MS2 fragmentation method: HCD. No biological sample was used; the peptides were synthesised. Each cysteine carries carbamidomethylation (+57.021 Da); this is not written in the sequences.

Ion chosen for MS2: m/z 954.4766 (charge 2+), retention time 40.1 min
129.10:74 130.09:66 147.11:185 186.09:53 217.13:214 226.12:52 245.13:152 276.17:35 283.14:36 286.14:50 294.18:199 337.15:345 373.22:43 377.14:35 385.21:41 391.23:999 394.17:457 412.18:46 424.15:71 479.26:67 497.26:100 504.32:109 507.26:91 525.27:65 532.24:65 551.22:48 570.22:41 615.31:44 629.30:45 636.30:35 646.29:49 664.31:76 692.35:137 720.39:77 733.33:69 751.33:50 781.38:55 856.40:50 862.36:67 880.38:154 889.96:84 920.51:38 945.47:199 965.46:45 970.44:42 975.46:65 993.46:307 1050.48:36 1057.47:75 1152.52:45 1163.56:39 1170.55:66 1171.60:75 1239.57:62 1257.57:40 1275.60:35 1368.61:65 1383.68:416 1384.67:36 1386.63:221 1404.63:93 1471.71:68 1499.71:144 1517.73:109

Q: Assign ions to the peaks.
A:
129.10  y1-H2O
130.09  y1-NH3
147.11  y1
186.09  int(QG)
217.13  int(PF-CO)
226.12  int(PQ)
245.13  int(PF)
276.17  y2-H2O
283.14  int(PQG)
294.18  y2
337.15  b3-H2O
373.22  y3-H2O
391.23  y3
394.17  b4-H2O
412.18  b4
504.32  y4
507.26  b5-H2O
525.27  b5
551.22  int(PDHNS)
629.30  b12-H2O++
664.31  int(PDHNSI)
692.35  y12++
720.39  y6
856.40  b8-H2O
889.96  y16++
920.51  y8
945.47  precursor-H2O++
970.44  b9-H2O
1057.47  b10-H2O
1170.55  b11-H2O
1171.60  y10
1257.57  b12-H2O
1275.60  b12
1383.68  y12
1386.63  b13-H2O
1404.63  b13
1499.71  b14-H2O
1517.73  b14

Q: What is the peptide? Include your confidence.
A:
1. EPQGLPDHNSISEIPFK 99%

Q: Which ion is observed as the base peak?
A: It is y3 at m/z 391.23: the last 3 residues (PFK), charge 1+.

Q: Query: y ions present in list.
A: y1, y2, y3, y4, y6, y8, y10, y12 and y16.